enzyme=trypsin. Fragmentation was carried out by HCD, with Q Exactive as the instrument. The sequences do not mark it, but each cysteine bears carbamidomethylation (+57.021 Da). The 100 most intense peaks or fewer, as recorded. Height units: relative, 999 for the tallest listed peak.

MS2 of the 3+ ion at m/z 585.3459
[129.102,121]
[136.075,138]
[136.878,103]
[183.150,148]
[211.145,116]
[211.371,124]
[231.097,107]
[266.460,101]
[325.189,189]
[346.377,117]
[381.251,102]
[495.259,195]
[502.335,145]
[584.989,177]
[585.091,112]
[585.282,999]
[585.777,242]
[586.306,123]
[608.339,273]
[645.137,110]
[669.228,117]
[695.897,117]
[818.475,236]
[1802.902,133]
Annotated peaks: 495.26 y4+, 608.34 y5+, 818.48 y7+, 325.19 b3+, 129.10 y1-H2O+, 381.25 internal PIIG, 136.08 Imm-Y
Candidates:
#1 NPILVTALNPIIGYQK, probability 90%
Mass error: +1.2 ppm
Cleavages seen: 4 of 15
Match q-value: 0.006